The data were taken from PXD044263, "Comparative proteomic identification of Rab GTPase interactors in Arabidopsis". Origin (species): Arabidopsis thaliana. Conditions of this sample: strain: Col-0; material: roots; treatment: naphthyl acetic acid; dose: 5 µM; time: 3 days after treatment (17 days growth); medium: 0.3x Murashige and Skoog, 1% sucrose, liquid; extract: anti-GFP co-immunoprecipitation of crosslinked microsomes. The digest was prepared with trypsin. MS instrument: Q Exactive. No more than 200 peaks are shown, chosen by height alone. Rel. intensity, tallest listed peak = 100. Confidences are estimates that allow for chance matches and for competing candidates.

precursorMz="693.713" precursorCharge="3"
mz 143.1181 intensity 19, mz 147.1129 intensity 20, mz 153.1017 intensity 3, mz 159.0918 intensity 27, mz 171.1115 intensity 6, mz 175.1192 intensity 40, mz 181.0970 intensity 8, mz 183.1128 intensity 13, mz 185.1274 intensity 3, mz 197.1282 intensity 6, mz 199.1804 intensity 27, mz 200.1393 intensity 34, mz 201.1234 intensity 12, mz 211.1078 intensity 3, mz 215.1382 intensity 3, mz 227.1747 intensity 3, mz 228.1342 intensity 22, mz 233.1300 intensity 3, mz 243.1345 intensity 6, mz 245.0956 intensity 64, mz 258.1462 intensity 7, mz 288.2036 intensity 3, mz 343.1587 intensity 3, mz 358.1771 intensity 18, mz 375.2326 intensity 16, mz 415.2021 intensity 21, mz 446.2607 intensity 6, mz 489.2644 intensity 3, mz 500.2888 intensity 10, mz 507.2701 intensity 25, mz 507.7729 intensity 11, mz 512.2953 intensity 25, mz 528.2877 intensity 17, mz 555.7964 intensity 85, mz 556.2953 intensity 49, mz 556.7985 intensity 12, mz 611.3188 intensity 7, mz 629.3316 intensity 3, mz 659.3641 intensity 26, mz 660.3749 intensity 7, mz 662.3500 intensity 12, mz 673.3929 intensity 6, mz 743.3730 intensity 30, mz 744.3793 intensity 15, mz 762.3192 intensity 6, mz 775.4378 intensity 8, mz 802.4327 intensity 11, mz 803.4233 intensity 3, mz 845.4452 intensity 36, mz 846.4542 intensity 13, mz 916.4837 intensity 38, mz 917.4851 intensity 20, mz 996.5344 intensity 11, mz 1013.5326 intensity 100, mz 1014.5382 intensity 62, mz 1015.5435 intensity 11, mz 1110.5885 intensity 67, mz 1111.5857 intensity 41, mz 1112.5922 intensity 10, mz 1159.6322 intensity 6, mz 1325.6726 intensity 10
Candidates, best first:
1. ILPM[+15.9949]IGITNPPAWFHSLR, 0.99
Formula: C98H151N25O23S; Backbone bonds with an ion: 11 of 17; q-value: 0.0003; Observed mass: 2078.117 Da
Fragment annotation:
* 143.1181 = internal IG-CO
* 159.0918 = imm W
* 171.1115 = internal IG
* 175.1192 = y1
* 183.1128 = internal SL-H2O
* 197.1282 = internal IT-H2O
* 199.1804 = a2
* 201.1234 = internal SL
* 215.1382 = internal IT
* 227.1747 = b2
* 245.0956 = internal PM[+15.9949]
* 288.2036 = y2
* 358.1771 = internal LPM[+15.9949]
* 375.2326 = y3
* 415.2021 = internal PM[+15.9949]IG
* 507.2701 = y8²⁺
* 507.7729 = y8²⁺ iso1
* 512.2953 = y4
* 528.2877 = internal PM[+15.9949]IGI
* 555.7964 = y9²⁺
* 556.2953 = y9²⁺ iso1
* 556.7985 = y9²⁺ iso2
* 629.3316 = internal PM[+15.9949]IGIT
* 659.3641 = y5
* 845.4452 = y6
* 846.4542 = y6 iso1
* 916.4837 = y7
* 917.4851 = y7 iso1
* 1013.5326 = y8
* 1014.5382 = y8 iso1
* 1015.5435 = y8 iso2
* 1110.5885 = y9
* 1111.5857 = y9 iso1
* 1112.5922 = y9 iso2
* 1325.6726 = y11